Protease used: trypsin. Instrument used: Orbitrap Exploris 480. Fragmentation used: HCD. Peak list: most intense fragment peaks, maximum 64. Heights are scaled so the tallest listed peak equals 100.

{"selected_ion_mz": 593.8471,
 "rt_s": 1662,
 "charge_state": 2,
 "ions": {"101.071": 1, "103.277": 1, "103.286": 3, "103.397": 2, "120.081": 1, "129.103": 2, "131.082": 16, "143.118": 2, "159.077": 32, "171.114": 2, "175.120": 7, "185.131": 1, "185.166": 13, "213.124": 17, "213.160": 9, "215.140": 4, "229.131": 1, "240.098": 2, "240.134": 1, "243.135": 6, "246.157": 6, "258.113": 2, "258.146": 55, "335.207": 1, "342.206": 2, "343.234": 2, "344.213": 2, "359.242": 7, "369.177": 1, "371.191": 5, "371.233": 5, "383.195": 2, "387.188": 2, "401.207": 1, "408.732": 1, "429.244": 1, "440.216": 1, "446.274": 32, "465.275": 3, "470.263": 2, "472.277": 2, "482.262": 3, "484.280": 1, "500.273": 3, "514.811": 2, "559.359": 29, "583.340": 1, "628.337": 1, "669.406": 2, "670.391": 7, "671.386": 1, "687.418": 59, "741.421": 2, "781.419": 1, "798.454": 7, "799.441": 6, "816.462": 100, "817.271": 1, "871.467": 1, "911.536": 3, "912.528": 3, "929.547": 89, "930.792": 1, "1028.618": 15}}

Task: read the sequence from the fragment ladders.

The neutral mass calculated from the precursor m/z 593.8471 and charge 2+ is 1185.680 Da.

The y-ion series, read from the C-terminus, with a start of 19.018 (water plus a proton):
y1 175.120: +156.102 = R
y2 246.157: +71.037 = A
y3 359.242: +113.085 = L/I
y4 446.274: +87.032 = S
y5 559.359: +113.085 = L/I
y6 687.418: +128.059 = Q
y7 816.462: +129.044 = E
y8 929.547: +113.085 = L/I
y9 1028.618: +99.071 = V
Remainder from the last y ion to MH+: 158.07 = a mass that would fit A + S, or G + T

Here is the b series, read from the N-terminus and starting from a proton (1.007):
b2 159.077: +158.070 = a mass that would fit A + S, or G + T
b3 258.146: +99.069 = V
b4 371.233: +113.087 = L/I
b5 500.273: +129.040 = E
b6 628.337: +128.064 = Q
b7 741.421: +113.084 = L/I

Together the steps give <gap 158.070>VLEQLSLAR, with each open stretch written as its mass. I and L are not distinguished.

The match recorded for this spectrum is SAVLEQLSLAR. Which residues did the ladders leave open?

SA weighs 158.069, for the gap of 158.070.
Peptide mass: 1185.672 Da (calculated).

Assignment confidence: firm
Identified fragments: 175.12 [y1], 246.16 [y2], 359.24 [y3], 446.27 [y4], 559.36 [y5], 687.42 [y6], 344.21 [y6 2+], 816.46 [y7], 408.73 [y7 2+], 929.55 [y8], 465.28 [y8 2+], 1028.62 [y9], 514.81 [y9 2+], 159.08 [b2], 258.15 [b3], 371.23 [b4], 500.27 [b5], 628.34 [b6], 741.42 [b7], 229.13 [y2-NH3], 429.24 [y4-NH3], 669.41 [y6-H2O], 670.39 [y6-NH3], 335.21 [y6-H2O 2+], 798.45 [y7-H2O], 799.44 [y7-NH3], 911.54 [y8-H2O], 912.53 [y8-NH3], 240.13 [b3-H2O], 482.26 [b5-H2O], 131.08 [a2], 343.23 [a4], 472.28 [a5], 143.12 [internal AV-CO], 171.11 [internal AV], 185.13 [internal LA], 185.17 [internal VL-CO], 213.16 [internal VL], 215.14 [internal LE-CO], 243.14 [internal LE], 342.21 [internal VLE], 371.19 [internal LEQ], 470.26 [internal VLEQ], 484.28 [internal LEQL], 101.07 [immonium Q]